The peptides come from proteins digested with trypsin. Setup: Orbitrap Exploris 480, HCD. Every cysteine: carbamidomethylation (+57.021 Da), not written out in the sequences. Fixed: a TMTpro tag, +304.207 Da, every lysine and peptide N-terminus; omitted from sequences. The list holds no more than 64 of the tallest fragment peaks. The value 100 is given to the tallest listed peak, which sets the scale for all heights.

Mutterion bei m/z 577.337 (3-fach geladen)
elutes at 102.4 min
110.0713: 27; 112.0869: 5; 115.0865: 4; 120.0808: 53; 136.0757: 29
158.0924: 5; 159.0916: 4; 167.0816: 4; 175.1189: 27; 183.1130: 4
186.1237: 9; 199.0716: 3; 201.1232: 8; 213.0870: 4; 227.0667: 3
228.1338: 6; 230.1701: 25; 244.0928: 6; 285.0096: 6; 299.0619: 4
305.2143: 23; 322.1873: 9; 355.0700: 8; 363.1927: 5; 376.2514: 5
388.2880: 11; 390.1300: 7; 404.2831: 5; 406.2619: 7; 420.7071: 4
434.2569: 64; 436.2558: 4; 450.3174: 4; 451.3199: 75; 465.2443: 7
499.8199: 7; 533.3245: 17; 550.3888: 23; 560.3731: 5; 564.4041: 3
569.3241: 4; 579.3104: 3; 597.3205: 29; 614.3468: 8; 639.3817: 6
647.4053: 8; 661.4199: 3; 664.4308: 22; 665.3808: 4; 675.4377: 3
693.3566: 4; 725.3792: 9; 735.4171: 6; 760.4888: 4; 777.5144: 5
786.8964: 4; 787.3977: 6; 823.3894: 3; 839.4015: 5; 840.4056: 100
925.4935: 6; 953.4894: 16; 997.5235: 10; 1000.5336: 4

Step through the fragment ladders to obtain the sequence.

The precursor at m/z 577.337, charge 3+, has a neutral mass of 1728.989 Da.

Starting from water plus a proton (19.018), the y series reads from the C-terminus:
y1 451.3199: +432.3021 = K(+304.21)
y2 550.3888: +99.0689 = V
y3 664.4308: +114.0420 = N
y4 777.5144: +113.0836 = L/I
Delta (MH+ - last y): 952.48 = an unresolved gap

b series (read from the N-terminus; start 1.007, a proton):
b1 434.2569: +433.2496 = E with the terminal +304.21
b2 597.3205: +163.0636 = Y
b3 725.3792: +128.0587 = Q
b4 840.4056: +115.0264 = D
b5 953.4894: +113.0838 = L/I

Result: EYQDLLNVK, 1728.991 Da (calculated). The masses do not tell L from I, so that choice is not read from the ladders.

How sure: 0.99
Ion assignments: 136.0757 -> immonium Y, 228.1338 -> internal LN, 244.0928 -> internal QD, 305.2143 -> tag ion, 406.2619 -> a1, 434.2569 -> b1, 451.3199 -> y1, 550.3888 -> y2, 569.3241 -> a2, 579.3104 -> b2-H2O, 597.3205 -> b2, 647.4053 -> y3-NH3, 664.4308 -> y3, 725.3792 -> b3, 760.4888 -> y4-NH3, 777.5144 -> y4, 840.4056 -> b4, 925.4935 -> a5, 953.4894 -> b5